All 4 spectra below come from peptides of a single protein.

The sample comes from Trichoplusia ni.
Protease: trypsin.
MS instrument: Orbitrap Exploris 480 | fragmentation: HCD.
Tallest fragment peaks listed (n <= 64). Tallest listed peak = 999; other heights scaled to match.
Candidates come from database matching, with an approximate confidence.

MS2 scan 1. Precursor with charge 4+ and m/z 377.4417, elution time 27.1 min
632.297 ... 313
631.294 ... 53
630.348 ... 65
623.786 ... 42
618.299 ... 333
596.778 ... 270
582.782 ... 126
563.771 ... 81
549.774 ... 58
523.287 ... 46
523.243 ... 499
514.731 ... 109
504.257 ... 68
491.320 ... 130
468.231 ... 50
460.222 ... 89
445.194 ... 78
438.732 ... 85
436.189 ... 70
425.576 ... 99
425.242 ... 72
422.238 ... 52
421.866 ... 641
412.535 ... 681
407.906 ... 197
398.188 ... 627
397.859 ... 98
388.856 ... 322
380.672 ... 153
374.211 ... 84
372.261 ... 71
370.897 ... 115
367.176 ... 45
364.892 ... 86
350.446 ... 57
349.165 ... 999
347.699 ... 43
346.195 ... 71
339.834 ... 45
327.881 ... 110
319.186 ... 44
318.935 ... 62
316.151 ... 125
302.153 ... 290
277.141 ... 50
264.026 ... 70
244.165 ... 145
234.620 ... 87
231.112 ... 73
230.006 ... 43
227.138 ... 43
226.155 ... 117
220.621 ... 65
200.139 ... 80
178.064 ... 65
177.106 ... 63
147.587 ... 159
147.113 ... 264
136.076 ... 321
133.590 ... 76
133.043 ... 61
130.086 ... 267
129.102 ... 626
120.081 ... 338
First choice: HRSSYEERFAPK
Assignment confidence: 0.99
Interpreted peaks: immonium F at 120.081 | y1-H2O at 129.102 | y1-NH3 at 130.086 | immonium Y at 136.076 | y1 at 147.113 | b2++ at 147.587 | y2-H2O at 226.155 | y2-NH3 at 227.138 | b4++ at 234.620 | y2 at 244.165 | b2-NH3 at 277.141 | b5++ at 316.151 | b8+++ at 349.165 | y6++ at 374.211 | b6++ at 380.672 | b9+++ at 398.188 | b10+++ at 421.866 | b7-H2O++ at 436.189 | y7++ at 438.732 | b7++ at 445.194 | b4 at 468.231 | int(ERFA) at 504.257 | b8-NH3++ at 514.731 | b8++ at 523.243 | b9++ at 596.778 | b10-NH3++ at 623.786 | b5 at 631.294 | b10++ at 632.297

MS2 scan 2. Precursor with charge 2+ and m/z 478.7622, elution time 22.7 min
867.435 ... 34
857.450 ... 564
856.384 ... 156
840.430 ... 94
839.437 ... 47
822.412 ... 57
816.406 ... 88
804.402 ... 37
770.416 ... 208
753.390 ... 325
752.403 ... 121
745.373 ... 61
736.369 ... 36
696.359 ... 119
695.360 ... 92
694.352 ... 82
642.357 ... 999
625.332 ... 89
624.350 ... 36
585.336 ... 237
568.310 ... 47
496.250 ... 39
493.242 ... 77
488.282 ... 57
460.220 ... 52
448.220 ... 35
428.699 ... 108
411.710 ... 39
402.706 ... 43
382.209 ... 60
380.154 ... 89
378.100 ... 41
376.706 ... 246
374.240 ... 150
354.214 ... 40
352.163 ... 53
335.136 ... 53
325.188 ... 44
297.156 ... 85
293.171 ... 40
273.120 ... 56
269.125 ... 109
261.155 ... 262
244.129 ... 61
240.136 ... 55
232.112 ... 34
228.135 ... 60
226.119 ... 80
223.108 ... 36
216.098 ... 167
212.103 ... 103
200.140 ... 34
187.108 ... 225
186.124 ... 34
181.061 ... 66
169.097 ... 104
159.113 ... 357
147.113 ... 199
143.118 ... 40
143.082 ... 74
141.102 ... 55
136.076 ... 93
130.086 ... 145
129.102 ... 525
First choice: VSQGPNLNK
Assignment confidence: 0.99
Interpreted peaks: y1-H2O at 129.102 | y1-NH3 at 130.086 | y1 at 147.113 | a2 at 159.113 | b2-H2O at 169.097 | b2 at 187.108 | int(NL-CO) at 200.140 | int(PN) at 212.103 | int(SQ) at 216.098 | int(NL) at 228.135 | y2-NH3 at 244.129 | y2 at 261.155 | int(GPN) at 269.125 | int(SQG) at 273.120 | y5++ at 293.171 | b3-H2O at 297.156 | int(PNL) at 325.188 | y3 at 374.240 | int(GPNL) at 382.209 | y4 at 488.282 | y5-NH3 at 568.310 | y5 at 585.336 | y6-NH3 at 625.332 | y6 at 642.357 | y7-NH3 at 753.390 | y7 at 770.416 | y8-H2O at 839.437 | y8 at 857.450

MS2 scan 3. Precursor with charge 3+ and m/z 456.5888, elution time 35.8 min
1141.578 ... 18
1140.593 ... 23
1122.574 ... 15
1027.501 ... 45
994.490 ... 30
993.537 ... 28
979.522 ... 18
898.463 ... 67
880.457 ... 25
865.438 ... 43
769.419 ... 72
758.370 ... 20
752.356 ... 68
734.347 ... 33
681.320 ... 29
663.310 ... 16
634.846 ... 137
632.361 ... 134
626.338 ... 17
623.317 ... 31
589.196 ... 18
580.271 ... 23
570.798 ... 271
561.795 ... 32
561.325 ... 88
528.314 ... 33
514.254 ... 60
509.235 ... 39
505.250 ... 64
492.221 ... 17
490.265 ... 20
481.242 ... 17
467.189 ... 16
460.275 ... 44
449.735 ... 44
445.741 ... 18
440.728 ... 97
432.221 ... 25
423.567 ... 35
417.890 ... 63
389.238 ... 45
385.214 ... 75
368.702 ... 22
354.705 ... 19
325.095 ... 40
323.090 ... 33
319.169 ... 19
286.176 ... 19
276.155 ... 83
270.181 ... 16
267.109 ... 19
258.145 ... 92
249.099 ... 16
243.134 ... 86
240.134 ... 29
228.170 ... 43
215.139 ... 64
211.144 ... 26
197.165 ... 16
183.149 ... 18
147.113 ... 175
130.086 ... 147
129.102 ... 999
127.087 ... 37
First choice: VKLEEHATALEK
Assignment confidence: 0.99
Interpreted peaks: y1-H2O at 129.102 | y1-NH3 at 130.086 | y1 at 147.113 | b2-NH3 at 211.144 | int(LE-CO) at 215.139 | b2 at 228.170 | int(LE) at 243.134 | int(EH-H2O) at 249.099 | y2-H2O at 258.145 | int(EH) at 267.109 | y2 at 276.155 | int(TAL) at 286.176 | b6++ at 368.702 | y7++ at 385.214 | y3 at 389.238 | y11+++ at 423.567 | y8-H2O++ at 440.728 | b8-H2O++ at 445.741 | y8++ at 449.735 | y4 at 460.275 | int(EEHA) at 467.189 | b9++ at 490.265 | y9-H2O++ at 505.250 | int(LEEH) at 509.235 | y9++ at 514.254 | y5 at 561.325 | y10-H2O++ at 561.795 | y10++ at 570.798 | y11-NH3++ at 626.338 | y6 at 632.361 | y11++ at 634.846 | y7 at 769.419 | y8-H2O at 880.457 | y8 at 898.463 | b9 at 979.522 | y9 at 1027.501 | y10-H2O at 1122.574 | y10 at 1140.593

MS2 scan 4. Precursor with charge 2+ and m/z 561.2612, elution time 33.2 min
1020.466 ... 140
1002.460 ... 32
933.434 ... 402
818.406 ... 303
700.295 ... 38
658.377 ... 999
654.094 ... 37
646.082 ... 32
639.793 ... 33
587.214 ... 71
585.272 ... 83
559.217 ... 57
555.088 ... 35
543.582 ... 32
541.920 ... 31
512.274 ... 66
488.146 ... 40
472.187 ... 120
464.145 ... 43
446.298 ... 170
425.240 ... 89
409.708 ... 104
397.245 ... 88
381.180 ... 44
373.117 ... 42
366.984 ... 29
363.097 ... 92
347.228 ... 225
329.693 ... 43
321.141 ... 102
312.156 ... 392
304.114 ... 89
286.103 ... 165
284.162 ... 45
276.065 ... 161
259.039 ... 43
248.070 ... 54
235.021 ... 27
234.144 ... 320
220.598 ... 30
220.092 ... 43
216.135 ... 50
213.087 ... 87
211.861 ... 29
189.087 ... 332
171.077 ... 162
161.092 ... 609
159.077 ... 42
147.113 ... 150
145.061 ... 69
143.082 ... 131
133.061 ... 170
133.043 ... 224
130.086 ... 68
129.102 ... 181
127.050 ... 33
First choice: TSDC(cam)PDVISK
Assignment confidence: 0.99
Interpreted peaks: y1-H2O at 129.102 | y1-NH3 at 130.086 | immonium C(cam) at 133.043 | y1 at 147.113 | a2 at 161.092 | b2-H2O at 171.077 | b2 at 189.087 | int(PD) at 213.087 | y2-H2O at 216.135 | y2 at 234.144 | int(DC(cam)-CO) at 248.070 | int(DC(cam)) at 276.065 | b3-H2O at 286.103 | b3 at 304.114 | int(PDV) at 312.156 | y6++ at 329.693 | y3 at 347.228 | int(SDC(cam)) at 363.097 | int(DC(cam)P) at 373.117 | y7++ at 409.708 | int(PDVI) at 425.240 | y4 at 446.298 | b4 at 464.145 | int(C(cam)PDV) at 472.187 | int(DC(cam)PD) at 488.146 | int(PDVIS) at 512.274 | y6 at 658.377 | y7 at 818.406 | y8 at 933.434 | y9-H2O at 1002.460 | y9 at 1020.466

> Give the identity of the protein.
Uncharacterized protein LOC113495061 isoform X1 (LOC113495061, A0A7E5VME9).

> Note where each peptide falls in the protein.
VKLEEHATALEK (29-40), VSQGPNLNK (109-117), HRSSYEERFAPK (363-374), TSDCPDVISK (841-850).

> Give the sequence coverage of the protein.
The peptides cover 43 of the 1045 residues, i.e. 4%.